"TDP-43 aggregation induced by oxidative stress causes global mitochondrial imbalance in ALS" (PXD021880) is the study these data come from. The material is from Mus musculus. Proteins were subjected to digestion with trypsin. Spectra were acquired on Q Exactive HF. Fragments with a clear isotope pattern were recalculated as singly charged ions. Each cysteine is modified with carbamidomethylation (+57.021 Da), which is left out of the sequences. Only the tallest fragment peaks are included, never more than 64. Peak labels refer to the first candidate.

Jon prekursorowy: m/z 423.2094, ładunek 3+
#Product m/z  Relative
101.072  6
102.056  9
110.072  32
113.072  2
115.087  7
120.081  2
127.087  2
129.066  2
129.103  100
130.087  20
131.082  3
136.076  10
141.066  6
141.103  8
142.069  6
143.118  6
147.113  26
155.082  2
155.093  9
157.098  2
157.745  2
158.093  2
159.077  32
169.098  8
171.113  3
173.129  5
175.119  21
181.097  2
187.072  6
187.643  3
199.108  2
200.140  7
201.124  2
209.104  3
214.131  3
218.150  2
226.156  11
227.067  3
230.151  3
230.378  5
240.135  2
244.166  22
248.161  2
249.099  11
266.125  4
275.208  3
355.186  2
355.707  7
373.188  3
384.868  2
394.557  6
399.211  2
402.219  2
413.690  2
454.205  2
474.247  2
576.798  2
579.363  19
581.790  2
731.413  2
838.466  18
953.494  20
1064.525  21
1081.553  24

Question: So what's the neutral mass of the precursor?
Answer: 1266.606 Da, found by subtracting 1.00728 from the m/z and multiplying the difference by 3.

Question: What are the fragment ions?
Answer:
175.119: y1 +R
355.707: y5^2
838.466: y6 +Q
953.494: y7 +D
1081.553: y8 +Q
576.798: y9^2 +A
384.868: y9^3
187.072: b2 +DA
158.093: y1-NH3
1064.525: y8-NH3
159.077: a2
101.072: imm Q
102.056: imm E
110.072: imm H

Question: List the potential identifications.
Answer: DAQDQHRLER (0.99)